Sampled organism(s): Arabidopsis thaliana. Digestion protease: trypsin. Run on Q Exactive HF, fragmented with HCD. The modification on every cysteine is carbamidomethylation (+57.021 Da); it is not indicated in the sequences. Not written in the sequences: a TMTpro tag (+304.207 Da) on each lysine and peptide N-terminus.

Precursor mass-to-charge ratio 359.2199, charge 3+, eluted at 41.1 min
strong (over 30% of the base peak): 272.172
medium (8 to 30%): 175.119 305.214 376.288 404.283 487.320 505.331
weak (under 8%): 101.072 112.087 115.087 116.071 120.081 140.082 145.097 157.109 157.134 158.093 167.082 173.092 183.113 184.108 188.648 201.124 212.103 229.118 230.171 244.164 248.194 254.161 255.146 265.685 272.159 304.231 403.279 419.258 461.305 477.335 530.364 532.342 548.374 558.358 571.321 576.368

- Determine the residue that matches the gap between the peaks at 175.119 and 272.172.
  Spacing 97.053 -> proline (P), residue mass 97.053.

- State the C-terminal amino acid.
  Arginine, i.e. R.

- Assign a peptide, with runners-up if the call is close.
  VTALDPR [high, 99%]

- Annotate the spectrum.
  112.087,imm. R-NH3
145.097,int TA-CO
157.109,y1-H2O
158.093,y1-NH3
173.092,int TA
175.119,y1
201.124,int LD-CO
229.118,int LD
254.161,y2-H2O
255.146,y2-NH3
272.172,y2
305.214,whole tag
376.288,a1
404.283,b1
477.335,a2
487.320,b2-H2O
505.331,b2
548.374,a3
558.358,b3-H2O
571.321,y5
576.368,b3